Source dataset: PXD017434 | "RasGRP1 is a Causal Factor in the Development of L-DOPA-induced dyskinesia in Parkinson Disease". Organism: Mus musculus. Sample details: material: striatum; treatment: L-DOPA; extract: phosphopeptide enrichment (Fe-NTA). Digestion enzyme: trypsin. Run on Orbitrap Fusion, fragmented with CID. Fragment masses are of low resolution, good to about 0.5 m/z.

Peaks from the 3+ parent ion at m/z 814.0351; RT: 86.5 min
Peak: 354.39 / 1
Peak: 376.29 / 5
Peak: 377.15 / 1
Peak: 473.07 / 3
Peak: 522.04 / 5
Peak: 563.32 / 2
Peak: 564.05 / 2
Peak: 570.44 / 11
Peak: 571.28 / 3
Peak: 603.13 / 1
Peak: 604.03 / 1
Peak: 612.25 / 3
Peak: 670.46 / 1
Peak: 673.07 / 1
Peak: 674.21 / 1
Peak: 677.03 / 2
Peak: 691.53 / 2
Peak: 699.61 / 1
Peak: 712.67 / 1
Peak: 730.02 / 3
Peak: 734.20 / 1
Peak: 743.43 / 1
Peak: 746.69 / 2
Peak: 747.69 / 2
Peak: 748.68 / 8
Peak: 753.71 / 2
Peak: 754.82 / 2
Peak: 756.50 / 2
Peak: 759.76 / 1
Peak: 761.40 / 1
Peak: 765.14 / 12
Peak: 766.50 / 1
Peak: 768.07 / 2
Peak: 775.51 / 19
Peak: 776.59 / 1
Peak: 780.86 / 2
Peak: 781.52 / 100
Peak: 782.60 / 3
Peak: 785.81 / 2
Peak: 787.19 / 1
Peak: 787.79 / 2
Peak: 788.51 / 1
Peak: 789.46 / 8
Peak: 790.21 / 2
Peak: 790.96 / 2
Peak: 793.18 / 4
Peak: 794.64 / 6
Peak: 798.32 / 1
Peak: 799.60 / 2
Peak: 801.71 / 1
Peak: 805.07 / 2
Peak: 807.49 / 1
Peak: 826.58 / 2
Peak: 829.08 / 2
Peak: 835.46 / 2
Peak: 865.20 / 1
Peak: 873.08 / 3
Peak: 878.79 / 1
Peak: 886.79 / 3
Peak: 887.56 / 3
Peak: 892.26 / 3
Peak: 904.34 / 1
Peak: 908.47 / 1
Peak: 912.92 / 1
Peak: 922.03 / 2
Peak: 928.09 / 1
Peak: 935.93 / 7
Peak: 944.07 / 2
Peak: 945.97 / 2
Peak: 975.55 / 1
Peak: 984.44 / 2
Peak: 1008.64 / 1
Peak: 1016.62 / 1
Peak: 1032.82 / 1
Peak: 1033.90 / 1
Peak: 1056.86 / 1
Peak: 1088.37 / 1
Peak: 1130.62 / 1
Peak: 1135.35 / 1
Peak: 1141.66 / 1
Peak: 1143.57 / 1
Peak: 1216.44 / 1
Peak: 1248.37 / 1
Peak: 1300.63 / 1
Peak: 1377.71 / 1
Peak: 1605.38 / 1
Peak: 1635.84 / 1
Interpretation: [+229.1629]-YGLQDS[+79.9663]DEEEEEHPPK[+229.1629]
P(correct): 99%
Chemical formula: C96[13C]8H157N22[15N]2O41P; Precursor mass error: -2.0 ppm; Intensity explained: 44%; Bonds covered: 3 of 15; Species: Mus musculus; Residues the ladder does not order: Y1-E8, E9-H13
Ions assigned: y(1) 376.29; y(1)+i 377.15; y(3) 570.44; y(3)+i 571.28; y(8)^2 612.25; precursor-H3PO4^3 781.52; b(5)-NH3 789.46; y(12)-H3PO4^2 826.58; b(13)-H3PO4^2 886.79